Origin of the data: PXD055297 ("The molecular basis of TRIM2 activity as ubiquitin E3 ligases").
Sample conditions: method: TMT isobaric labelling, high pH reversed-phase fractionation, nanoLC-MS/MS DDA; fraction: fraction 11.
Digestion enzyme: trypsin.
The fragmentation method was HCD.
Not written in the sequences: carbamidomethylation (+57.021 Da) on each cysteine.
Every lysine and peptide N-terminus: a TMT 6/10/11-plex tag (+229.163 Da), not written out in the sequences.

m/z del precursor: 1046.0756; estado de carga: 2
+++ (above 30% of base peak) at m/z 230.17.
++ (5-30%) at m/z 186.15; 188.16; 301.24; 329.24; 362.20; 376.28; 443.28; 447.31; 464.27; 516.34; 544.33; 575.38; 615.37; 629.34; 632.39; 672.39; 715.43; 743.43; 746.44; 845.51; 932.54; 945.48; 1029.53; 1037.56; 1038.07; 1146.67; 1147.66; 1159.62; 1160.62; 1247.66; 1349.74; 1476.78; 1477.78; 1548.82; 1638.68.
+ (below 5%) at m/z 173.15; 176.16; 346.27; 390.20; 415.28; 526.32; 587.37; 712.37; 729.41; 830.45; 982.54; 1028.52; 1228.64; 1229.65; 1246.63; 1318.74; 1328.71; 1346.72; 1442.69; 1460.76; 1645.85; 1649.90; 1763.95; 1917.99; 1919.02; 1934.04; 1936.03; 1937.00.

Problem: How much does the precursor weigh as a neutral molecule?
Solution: 2090.137 Da, found by subtracting 1.00728 from the m/z and multiplying the difference by 2.

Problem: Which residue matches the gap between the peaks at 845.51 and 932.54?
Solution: The step is 87.03; serine (S) has residue mass 87.03 and matches it.

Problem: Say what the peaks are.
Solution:
y1: 376.28
y2: 447.31
y3: 575.38
y4: 632.39
y5: 746.44
y6: 845.51
y7: 932.54
y9: 1146.67
y13: 1476.78
b1: 329.24
b2: 443.28
b3: 544.33
b4: 615.37
b5: 672.39
b6: 743.43
b7: 830.45
b8: 945.48
b10: 1159.62
y5-NH3: 729.41
b3-H2O: 526.32
b9-H2O: 1028.52
b11-H2O: 1228.64
a1: 301.24
a2: 415.28
a3: 516.34
a4: 587.37
a6: 715.43
parent-NH3(2+): 1037.56
whole tag: 230.17
parent-NH3(2+) 13C: 1038.07
b10 13C: 1160.62
b11-H2O 13C: 1229.65
y13 13C: 1477.78

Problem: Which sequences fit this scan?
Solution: VNTAGASDTLSVNGQAK
Match confidence: 99%

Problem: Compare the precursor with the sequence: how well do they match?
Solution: The error is -0.3 ppm, given a calculated m/z of 1046.0759.